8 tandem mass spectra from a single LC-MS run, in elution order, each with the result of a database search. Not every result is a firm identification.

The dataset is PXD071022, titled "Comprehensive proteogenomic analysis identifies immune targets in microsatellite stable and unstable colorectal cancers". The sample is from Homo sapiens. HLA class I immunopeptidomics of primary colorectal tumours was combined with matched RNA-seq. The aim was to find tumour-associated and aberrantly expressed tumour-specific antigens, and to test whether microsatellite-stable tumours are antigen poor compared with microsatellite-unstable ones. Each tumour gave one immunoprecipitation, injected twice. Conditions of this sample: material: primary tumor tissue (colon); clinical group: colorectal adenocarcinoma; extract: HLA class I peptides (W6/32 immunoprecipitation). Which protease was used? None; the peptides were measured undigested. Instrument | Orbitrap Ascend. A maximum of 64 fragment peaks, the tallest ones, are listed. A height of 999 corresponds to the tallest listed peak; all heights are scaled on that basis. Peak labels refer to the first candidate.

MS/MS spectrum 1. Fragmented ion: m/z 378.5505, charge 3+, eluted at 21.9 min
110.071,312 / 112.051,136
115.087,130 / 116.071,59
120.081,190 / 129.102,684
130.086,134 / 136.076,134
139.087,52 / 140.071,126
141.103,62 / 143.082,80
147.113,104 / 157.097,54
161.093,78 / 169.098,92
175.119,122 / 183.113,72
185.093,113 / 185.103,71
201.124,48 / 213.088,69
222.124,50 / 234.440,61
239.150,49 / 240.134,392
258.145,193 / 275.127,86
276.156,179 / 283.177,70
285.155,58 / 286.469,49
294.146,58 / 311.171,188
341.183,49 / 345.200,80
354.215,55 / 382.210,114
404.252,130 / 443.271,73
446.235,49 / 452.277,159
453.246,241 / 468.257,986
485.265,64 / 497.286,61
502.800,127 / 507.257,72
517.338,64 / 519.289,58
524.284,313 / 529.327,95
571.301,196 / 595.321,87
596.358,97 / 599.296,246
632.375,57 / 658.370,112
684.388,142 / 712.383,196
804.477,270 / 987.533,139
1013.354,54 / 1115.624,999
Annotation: b4-H2O at 468.257; y1-H2O at 129.102; y6 at 804.477; b5-H2O at 599.296; b6-H2O at 712.383; y2-H2O at 258.145; y2 at 276.156; y7²⁺ at 452.277; b8 at 987.533; y1-NH3 at 130.086; y3 at 404.252; y8²⁺ at 502.800; y1 at 147.113; int(RMIK) at 529.327; y7-H2O²⁺ at 443.271; b2-H2O at 213.088; y4 at 517.338; b8-H2O²⁺ at 485.265
Assignment: ETVRMIKEK
Confidence: 0.99
Alternative assignments: -
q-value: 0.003

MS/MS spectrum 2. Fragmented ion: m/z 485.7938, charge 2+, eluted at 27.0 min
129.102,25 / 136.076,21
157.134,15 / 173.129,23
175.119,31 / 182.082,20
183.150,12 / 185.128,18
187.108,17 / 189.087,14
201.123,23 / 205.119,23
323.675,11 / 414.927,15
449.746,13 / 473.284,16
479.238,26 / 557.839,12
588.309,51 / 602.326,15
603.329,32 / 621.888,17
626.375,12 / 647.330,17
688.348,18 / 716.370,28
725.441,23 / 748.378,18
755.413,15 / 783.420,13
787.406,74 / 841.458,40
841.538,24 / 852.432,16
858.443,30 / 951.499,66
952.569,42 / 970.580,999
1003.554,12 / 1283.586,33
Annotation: parent at 970.580; y1 at 175.119; y7 at 841.538; b6 at 725.441; y4 at 473.284
Assignment: ELRVQVAR
Confidence: 0.40
Alternative assignments: EVVARGLAR, 0.15; something else, 0.45

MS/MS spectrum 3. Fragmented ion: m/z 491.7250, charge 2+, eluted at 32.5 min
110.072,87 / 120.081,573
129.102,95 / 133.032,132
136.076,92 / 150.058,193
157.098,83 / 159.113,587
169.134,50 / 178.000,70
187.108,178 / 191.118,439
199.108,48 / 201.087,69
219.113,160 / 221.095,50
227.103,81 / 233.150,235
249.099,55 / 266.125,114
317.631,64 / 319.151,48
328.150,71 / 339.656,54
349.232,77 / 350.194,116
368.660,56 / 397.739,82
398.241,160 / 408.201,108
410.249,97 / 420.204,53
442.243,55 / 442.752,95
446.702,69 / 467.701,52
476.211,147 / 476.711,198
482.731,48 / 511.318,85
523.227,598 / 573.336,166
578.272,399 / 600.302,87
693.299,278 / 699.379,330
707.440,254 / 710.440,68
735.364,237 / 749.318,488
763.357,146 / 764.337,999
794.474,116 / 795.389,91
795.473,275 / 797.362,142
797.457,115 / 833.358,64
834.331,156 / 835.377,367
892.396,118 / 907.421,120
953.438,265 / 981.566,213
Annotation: y7 at 764.337; F immonium at 120.081; a2 at 191.118; y5 at 578.272; y8 at 835.377; y6 at 693.299; b2 at 219.113; y3 at 420.204
Assignment: FAADTGMNR
Confidence: 0.95
Alternative assignments: -
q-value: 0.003

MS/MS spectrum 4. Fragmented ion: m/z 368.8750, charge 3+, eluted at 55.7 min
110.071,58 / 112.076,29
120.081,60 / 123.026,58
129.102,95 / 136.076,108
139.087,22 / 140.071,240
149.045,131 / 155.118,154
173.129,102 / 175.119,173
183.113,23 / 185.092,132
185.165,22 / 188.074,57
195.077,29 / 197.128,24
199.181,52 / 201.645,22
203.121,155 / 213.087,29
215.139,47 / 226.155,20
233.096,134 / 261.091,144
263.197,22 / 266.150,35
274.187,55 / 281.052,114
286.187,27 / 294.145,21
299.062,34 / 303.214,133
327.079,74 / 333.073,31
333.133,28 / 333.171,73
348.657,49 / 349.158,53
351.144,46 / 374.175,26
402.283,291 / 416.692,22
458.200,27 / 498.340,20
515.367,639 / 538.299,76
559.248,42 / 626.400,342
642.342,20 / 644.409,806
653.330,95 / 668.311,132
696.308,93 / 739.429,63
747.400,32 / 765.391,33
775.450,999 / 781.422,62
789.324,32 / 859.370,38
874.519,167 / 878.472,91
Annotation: y6 at 775.450; y5 at 644.409; y4 at 515.367; y5-H2O at 626.400; y3 at 402.283; y1 at 175.119; y7 at 874.519; int(ME) at 261.091; int(ME-CO) at 233.096; y2 at 303.214; b2-H2O at 213.087; y2-NH3 at 286.187; int(MEI) at 374.175; y3²⁺ at 201.645; y4-NH3 at 498.340
Assignment: ETVMEIVKR
Confidence: 0.55
Alternative assignments: TIDMELVKR, 0.35

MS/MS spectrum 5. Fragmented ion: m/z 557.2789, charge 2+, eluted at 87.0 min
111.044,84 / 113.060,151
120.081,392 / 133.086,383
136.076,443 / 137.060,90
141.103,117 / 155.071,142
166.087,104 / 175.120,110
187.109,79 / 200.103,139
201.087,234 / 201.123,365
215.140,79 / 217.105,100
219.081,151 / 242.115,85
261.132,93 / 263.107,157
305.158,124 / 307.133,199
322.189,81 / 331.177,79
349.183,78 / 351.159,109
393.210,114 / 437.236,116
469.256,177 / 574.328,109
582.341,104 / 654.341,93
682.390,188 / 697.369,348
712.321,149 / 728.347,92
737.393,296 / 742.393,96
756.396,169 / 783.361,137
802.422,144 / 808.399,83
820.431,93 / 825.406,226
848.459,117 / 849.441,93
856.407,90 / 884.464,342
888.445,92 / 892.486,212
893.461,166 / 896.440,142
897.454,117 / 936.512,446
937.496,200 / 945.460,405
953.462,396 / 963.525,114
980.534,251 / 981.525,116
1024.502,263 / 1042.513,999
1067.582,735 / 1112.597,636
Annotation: y9 at 1042.513; y8 at 945.460; F immonium at 120.081; b9 at 1024.502; y2-NH3 at 201.087; int(PGSFWH) at 712.321; b8 at 896.440; y2-H2O at 200.103; b7 at 783.361; a2 at 141.103; y5 at 654.341; y7 at 888.445; int(PGS) at 242.115
Assignment: APGSFWHIQA
Confidence: 0.99
Alternative assignments: -
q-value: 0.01

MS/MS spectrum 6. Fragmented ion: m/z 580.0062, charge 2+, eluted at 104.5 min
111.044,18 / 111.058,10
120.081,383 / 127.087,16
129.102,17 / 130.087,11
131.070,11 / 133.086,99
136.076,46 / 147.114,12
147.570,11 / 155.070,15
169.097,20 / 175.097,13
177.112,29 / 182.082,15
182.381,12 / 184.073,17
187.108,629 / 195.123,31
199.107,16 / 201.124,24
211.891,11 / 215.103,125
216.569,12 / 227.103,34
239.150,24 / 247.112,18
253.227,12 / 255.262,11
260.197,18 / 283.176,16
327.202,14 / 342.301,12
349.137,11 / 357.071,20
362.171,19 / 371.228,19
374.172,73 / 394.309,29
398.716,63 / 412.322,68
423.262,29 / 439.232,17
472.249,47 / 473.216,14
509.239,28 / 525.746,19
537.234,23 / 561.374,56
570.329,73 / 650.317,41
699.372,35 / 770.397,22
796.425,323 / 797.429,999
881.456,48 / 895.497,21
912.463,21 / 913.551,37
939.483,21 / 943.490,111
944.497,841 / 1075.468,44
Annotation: no assignments
Assignment: no reliable match
Several fragments fit a peptide of similar m/z: DVFPEFYLK (2+, m/z 579.30): y1 at 147.114; b2 at 215.103; y2 at 260.197; b3 at 362.171; y3 at 423.262; y4 at 570.329; y5 at 699.372; y6 at 796.425; y7 at 943.490

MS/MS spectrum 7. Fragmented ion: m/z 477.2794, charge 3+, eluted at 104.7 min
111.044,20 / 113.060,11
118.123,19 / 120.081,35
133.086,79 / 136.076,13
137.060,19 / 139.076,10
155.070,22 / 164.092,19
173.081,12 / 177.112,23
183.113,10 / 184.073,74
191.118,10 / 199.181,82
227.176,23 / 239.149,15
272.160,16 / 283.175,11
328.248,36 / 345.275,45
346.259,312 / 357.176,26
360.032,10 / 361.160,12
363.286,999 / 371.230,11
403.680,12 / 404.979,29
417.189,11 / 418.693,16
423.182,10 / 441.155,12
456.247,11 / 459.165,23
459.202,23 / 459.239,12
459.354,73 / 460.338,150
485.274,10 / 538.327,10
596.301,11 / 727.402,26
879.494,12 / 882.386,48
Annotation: no assignments
Assignment: no confident match

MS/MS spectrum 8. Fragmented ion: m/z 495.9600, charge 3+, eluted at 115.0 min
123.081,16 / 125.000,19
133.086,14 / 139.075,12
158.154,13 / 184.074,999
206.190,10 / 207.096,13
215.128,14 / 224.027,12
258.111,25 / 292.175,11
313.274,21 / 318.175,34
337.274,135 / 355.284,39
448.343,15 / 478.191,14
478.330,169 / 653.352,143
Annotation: no assignments
Assignment: no peptide assigned